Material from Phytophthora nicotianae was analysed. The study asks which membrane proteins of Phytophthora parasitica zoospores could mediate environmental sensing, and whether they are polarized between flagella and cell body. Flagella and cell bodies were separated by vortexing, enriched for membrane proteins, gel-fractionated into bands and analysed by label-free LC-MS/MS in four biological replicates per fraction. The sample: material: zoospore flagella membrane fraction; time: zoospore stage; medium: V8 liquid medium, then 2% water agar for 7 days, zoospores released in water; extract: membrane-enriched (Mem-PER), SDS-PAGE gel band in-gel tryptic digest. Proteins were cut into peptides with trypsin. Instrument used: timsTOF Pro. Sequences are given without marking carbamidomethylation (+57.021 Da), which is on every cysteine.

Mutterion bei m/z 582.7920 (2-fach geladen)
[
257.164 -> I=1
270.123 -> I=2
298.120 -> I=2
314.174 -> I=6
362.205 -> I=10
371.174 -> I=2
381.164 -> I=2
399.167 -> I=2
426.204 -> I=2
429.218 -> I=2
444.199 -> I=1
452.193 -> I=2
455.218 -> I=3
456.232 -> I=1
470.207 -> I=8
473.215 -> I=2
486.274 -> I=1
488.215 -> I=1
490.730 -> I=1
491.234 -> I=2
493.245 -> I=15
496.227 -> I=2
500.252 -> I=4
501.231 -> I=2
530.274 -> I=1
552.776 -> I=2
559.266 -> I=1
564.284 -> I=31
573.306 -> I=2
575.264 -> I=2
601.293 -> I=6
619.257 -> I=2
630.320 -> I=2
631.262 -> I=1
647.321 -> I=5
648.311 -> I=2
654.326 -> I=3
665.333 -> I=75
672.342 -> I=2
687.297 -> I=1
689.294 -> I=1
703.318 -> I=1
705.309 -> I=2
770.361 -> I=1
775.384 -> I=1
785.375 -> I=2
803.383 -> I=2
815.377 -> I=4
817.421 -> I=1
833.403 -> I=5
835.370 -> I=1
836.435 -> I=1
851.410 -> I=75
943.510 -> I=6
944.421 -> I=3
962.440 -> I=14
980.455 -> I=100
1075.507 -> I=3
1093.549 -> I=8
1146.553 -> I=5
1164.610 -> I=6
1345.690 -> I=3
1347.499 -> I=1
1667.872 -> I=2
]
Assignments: y3 +SQK at 362.205, y4 +M at 493.245, y5 +A at 564.284, y6 +T at 665.333, y7 +W at 851.410, y7²⁺ at 426.204, y8 +E at 980.455, y8²⁺ at 490.730, y9 +I at 1093.549, b3 +AIE at 314.174, b4 +W at 500.252, b5 +T at 601.293, b6 +A at 672.342, b7 +M at 803.383, y2-H2O at 257.164, y6-H2O at 647.321, y6-NH3 at 648.311, y7-H2O at 833.403, y8-H2O at 962.440, b6-H2O at 654.326, b7-H2O at 785.375, a5 at 573.306, a7 at 775.384, IEW internal at 429.218, EWTA internal at 488.215
Peptide matches:
1) AIEWTAMSQK [0.99]
Calculated mass: 1163.5645 Da
Precursor mass error: +4.2 ppm
Share of listed intensity explained: 81%
Backbone bonds with an ion: 7 of 9
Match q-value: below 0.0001
Precursor neutral mass: 1163.569 Da
Order not shown by the fragments: S8-K10